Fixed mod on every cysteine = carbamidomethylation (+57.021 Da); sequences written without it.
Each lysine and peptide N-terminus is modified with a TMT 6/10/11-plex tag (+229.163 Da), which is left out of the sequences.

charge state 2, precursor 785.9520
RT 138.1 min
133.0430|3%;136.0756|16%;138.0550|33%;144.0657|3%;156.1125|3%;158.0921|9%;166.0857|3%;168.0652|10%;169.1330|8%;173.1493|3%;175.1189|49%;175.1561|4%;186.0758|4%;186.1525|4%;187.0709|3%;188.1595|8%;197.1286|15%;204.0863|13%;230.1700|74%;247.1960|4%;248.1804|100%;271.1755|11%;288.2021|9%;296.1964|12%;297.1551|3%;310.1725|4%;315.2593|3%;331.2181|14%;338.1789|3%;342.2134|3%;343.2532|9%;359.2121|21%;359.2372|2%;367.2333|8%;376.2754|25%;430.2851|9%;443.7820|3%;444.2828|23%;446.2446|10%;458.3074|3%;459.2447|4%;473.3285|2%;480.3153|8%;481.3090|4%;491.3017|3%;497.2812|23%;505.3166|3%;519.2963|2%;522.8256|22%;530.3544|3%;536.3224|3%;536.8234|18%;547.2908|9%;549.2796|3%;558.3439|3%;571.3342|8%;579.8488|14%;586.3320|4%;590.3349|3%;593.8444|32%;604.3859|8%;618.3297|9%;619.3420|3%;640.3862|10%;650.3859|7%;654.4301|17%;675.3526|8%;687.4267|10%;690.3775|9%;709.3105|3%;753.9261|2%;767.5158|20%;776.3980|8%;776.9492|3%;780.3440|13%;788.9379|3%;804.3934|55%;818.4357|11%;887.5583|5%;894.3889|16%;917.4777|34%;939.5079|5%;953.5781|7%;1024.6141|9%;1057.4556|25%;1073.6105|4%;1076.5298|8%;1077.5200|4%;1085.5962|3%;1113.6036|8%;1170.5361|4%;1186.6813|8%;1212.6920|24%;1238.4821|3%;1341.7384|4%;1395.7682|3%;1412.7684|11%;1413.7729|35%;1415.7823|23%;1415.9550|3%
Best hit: ESTAGEIPVVAIR (very strong, 99%)
Modifications: only the fixed ones | Elemental formula: C66[13C]4H120N17[15N]O22 | Precursor mass error: -2.2 ppm | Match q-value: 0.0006 | Observed mass: 1569.889 Da
Assigned peaks:
- y1-NH3, 158.0921
- y1, 175.1189
- cleaved tag, 230.1700
- y2-NH3, 271.1755
- y2, 288.2021
- internal-PVV, 296.1964
- a1, 331.2181
- y3-NH3, 342.2134
- b1, 359.2121
- y3, 359.2372
- internal-PVVA, 367.2333
- b2, 446.2446
- y4, 458.3074
- internal-PVVAI, 480.3153
- a3, 519.2963
- b3, 547.2908
- a4, 590.3349
- b4, 618.3297
- y6, 654.4301
- b5, 675.3526
- y7, 767.5158
- a6, 776.3980
- parent-H2O++, 776.9492
- b6, 804.3934
- b7, 917.4777
- y9, 953.5781
- y10, 1024.6141
- a9, 1085.5962
- b9, 1113.6036
- y12, 1212.6920

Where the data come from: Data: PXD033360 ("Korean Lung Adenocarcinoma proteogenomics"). Sample origin: Homo sapiens. Conditions of this sample: material: lung tissue; clinical group: never-smoker lung adenocarcinoma without EGFR or ALK alteration; extract: tryptic peptides, high-pH reversed-phase fraction, global proteome; fraction: 2. Proteolysis: trypsin. For these measurements the instrument was Q Exactive and fragmentation was done by HCD.